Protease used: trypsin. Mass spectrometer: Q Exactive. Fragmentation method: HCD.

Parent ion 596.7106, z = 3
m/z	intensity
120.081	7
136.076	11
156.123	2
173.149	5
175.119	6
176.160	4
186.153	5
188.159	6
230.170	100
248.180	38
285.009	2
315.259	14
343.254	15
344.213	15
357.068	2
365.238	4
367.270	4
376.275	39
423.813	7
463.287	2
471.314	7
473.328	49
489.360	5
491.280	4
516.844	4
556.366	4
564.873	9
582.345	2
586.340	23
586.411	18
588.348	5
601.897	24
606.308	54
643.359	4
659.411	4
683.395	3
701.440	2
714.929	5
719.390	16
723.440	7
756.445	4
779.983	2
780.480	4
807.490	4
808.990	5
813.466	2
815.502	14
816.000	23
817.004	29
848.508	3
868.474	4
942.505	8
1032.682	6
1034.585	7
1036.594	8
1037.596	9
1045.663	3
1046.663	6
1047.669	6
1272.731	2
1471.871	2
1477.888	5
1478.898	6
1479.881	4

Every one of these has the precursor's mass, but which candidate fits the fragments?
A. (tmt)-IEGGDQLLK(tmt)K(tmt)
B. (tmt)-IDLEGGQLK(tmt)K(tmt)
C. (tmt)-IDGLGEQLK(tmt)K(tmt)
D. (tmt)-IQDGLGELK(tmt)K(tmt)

Candidate D: (tmt)-IQDGLGELK(tmt)K(tmt). b and y ions matched in the spectrum: 8 for A, 6 for B, 6 for C and 15 for D.

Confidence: 99%
Peak annotations: 376.275 [y1+], 367.270 [y2++], 423.813 [y3++], 1032.682 [y5+], 516.844 [y5++], 601.897 [y7++], 659.411 [y8++], 723.440 [y9++], 343.254 [b1+], 471.314 [b2+], 586.340 [b3+], 643.359 [b4+], 756.445 [b5+], 813.466 [b6+], 942.505 [b7+], 564.873 [y6-NH3++], 714.929 [y9-NH3++], 315.259 [a1+], 230.170 [tag ion]